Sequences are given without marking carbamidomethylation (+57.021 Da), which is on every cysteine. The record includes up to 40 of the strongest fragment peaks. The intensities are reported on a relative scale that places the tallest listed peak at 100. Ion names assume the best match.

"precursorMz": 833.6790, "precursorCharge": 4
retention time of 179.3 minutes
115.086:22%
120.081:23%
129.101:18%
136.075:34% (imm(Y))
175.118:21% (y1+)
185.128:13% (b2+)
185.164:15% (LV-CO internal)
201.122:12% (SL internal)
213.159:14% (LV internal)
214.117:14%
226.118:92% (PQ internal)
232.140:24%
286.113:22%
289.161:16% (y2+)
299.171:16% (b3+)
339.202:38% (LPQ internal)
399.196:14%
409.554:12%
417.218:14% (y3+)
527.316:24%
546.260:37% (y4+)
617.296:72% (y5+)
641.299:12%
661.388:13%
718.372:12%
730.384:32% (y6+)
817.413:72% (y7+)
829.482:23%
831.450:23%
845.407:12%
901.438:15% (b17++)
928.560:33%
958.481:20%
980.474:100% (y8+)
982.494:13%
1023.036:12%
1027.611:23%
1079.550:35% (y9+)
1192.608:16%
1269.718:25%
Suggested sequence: LANYNDDLAEAVVKGDILPQLVYSLAEQNR
Estimated probability: 90%
Error: -6.8 ppm
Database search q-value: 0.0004
From protein: Sperm-associated antigen 6 (DPMN_058393, A0A9D4C1Y7)
Protein positions: 68-97
Observed mass: 3330.687 Da
Order taken from the database: L1-A2, Y4-I17, L18-L21

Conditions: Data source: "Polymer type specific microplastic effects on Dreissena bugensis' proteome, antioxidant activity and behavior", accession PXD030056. Derived from Dreissena rostriformis bugensis. Experimental condition: material: digestive gland. The protease here was trypsin. Mass spectrometer used: Q Exactive HF-X.